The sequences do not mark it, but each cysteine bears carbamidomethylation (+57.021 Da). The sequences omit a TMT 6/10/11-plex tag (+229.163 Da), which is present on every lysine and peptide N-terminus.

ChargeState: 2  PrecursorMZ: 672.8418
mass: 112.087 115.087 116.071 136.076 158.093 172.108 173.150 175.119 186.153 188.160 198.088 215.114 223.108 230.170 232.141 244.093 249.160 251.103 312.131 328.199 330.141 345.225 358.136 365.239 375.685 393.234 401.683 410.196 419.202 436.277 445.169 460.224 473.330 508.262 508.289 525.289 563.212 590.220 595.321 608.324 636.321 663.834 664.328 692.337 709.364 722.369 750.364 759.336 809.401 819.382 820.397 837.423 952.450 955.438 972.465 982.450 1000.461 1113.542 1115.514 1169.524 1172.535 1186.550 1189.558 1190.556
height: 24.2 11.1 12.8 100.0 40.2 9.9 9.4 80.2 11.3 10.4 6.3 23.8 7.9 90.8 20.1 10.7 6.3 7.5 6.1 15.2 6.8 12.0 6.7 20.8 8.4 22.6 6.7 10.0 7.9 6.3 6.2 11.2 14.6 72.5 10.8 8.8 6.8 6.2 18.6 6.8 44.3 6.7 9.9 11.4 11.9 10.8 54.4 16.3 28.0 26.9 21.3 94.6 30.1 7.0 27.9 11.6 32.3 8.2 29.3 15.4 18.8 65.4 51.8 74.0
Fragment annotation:
175.119  y1 +R
232.141  y2 +G
345.225  y3 +L
508.289  y4 +Y
595.321  y5 +S
709.364  y6 +N
837.423  y7 +Q
952.450  y8 +D
393.234  b1 +Y
508.262  b2 +D
636.321  b3 +Q
750.364  b4 +N
1000.461  b6 +SY
1113.542  b7 +L
158.093  y1-NH3
215.114  y2-NH3
328.199  y3-NH3
692.337  y6-NH3
820.397  y7-NH3
819.382  b5-H2O
982.450  b6-H2O
365.239  a1
608.324  a3
722.369  a4
972.465  a6
663.834  p-H2O²⁺
664.328  p-NH3²⁺
223.108  internal SY-CO
244.093  internal DQ
251.103  internal SY
312.131  internal QNS-H2O
330.141  internal QNS
358.136  internal DQN
445.169  internal DQNS
112.087  imm(R-NH3)
136.076  imm(Y)
230.170  intact tag
Peptide call: YDQNSYLGR (confident, 99%)
Elemental formula: C56[13C]4H90N15[15N]O19
Mass error: +1.3 ppm
Matched intensity: 68%
From protein: Sideroflexin-1-3 (Sfxn1-3, Q9VN13)
Residues: 14-22
Protein's organism: Drosophila melanogaster
Residues whose order the peaks leave open: none

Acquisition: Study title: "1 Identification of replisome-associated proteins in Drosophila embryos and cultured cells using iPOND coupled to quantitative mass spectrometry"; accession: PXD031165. Taxonomy: Drosophila melanogaster. The sample: extract: iPOND streptavidin pull-down of EdU-labelled nascent chromatin; multiplexed conditions: EdU pulse and thymidine chase replicates. Proteins were subjected to digestion with trypsin. Fragmentation method: HCD.